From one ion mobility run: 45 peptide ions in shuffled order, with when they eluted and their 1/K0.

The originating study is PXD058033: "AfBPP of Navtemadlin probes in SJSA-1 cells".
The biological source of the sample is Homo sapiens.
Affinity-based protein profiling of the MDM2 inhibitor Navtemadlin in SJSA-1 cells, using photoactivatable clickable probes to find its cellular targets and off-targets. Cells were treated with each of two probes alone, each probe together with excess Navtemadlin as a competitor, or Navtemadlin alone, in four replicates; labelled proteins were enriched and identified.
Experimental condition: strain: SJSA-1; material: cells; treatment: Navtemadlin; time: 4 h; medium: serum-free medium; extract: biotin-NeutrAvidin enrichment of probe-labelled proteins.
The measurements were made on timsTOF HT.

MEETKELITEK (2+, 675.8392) RT 6.5 min; 1/K0 = 1.007
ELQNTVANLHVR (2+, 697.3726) RT 8.5 min; 1/K0 = 1.047
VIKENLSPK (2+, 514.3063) RT 4.6 min; 1/K0 = 0.923
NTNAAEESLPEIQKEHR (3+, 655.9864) RT 7.0 min; 1/K0 = 0.917
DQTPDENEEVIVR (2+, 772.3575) RT 7.7 min; 1/K0 = 1.045
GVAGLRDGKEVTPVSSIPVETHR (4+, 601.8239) RT 9.5 min; 1/K0 = 0.945
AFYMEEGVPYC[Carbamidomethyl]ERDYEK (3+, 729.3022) RT 11.7 min; 1/K0 = 0.926
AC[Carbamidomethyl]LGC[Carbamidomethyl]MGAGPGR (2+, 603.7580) RT 6.7 min; 1/K0 = 0.922
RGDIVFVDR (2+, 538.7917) RT 8.3 min; 1/K0 = 0.911
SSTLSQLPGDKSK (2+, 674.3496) RT 5.6 min; 1/K0 = 0.990
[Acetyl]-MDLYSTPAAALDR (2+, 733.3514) RT 17.5 min; 1/K0 = 1.027
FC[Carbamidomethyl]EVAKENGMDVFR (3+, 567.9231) RT 9.9 min; 1/K0 = 0.888
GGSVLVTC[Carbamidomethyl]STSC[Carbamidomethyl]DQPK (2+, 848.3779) RT 6.8 min; 1/K0 = 1.112
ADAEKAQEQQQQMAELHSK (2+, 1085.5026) RT 4.6 min; 1/K0 = 1.238
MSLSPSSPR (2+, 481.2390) RT 6.1 min; 1/K0 = 0.898
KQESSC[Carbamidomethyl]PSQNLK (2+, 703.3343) RT 2.7 min; 1/K0 = 0.968
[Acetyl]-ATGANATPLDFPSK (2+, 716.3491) RT 13.2 min; 1/K0 = 1.037
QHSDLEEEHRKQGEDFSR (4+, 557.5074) RT 3.6 min; 1/K0 = 0.867
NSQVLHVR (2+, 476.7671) RT 4.6 min; 1/K0 = 0.871
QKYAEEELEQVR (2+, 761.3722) RT 7.6 min; 1/K0 = 1.050
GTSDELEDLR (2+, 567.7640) RT 8.3 min; 1/K0 = 0.917
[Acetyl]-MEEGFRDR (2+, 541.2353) RT 7.7 min; 1/K0 = 0.909
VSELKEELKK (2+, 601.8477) RT 4.6 min; 1/K0 = 0.951
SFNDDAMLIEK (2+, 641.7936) RT 11.7 min; 1/K0 = 0.965
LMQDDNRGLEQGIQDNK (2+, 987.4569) RT 7.3 min; 1/K0 = 1.184
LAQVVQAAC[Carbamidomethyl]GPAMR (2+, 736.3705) RT 8.6 min; 1/K0 = 1.036
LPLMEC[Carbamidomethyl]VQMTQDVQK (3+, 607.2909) RT 14.4 min; 1/K0 = 0.906
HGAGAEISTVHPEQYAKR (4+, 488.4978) RT 5.8 min; 1/K0 = 0.854
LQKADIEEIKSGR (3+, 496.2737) RT 5.8 min; 1/K0 = 0.909
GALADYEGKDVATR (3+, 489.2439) RT 6.8 min; 1/K0 = 0.864
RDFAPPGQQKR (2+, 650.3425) RT 3.6 min; 1/K0 = 0.929
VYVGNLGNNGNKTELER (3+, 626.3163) RT 7.9 min; 1/K0 = 0.890
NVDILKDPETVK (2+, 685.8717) RT 8.5 min; 1/K0 = 1.020
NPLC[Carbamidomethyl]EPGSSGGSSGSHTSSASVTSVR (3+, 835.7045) RT 6.8 min; 1/K0 = 1.002
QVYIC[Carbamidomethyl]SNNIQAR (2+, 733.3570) RT 7.8 min; 1/K0 = 1.023
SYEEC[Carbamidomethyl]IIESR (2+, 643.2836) RT 8.4 min; 1/K0 = 1.006
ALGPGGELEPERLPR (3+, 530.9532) RT 9.9 min; 1/K0 = 0.872
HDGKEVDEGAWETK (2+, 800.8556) RT 4.9 min; 1/K0 = 1.030
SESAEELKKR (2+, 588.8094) RT 2.4 min; 1/K0 = 0.924
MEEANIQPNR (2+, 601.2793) RT 4.9 min; 1/K0 = 0.926
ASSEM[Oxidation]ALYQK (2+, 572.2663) RT 4.6 min; 1/K0 = 0.921
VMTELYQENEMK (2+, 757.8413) RT 9.6 min; 1/K0 = 1.111
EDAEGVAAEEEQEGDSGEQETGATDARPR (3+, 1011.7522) RT 6.6 min; 1/K0 = 1.034
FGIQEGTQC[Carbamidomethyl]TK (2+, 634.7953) RT 6.6 min; 1/K0 = 0.944
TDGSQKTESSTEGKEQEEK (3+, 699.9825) RT 1.8 min; 1/K0 = 0.979